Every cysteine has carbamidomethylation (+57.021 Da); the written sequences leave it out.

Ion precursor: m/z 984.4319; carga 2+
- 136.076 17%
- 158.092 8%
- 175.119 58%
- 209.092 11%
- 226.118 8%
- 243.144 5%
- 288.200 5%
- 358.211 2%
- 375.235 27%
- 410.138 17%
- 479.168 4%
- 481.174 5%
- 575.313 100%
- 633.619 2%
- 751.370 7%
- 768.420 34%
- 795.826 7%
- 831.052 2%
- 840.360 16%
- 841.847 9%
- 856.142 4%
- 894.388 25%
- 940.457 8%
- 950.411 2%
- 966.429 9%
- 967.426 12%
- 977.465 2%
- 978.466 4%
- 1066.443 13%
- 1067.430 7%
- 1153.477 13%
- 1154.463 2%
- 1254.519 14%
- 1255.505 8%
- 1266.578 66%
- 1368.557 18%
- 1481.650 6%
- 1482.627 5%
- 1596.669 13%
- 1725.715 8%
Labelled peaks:
y1-NH3	158.092
y1	175.119
b2-NH3	226.118
b2	243.144
b15-NH3++	795.826
y7	894.388
y9	1066.443
y10	1153.477
y11	1254.519
y12	1368.557
y13	1481.650
y14	1596.669
y15	1725.715
Proposed sequence: NKEDLNTSGDSSNNMWR
Confidence: high
PTMs: none; Formula: C78H122N26O32S; Mass error: +2.7 ppm; Matched intensity: 34%; Cleavages seen: 9 of 16; Observed mass: 1966.849 Da; Residues the ladder does not order: N1-K2, G9-D10, S11-W16

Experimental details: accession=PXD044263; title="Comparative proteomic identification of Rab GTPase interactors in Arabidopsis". The sample was prepared from Arabidopsis thaliana. Conditions of this sample: strain: Col-0; material: roots; treatment: naphthyl acetic acid; dose: 5 µM; time: 3 days after treatment (17 days growth); medium: 0.3x Murashige and Skoog, 1% sucrose, liquid; extract: anti-GFP co-immunoprecipitation of crosslinked microsomes. The digesting enzyme was trypsin. Instrument for these spectra: Q Exactive.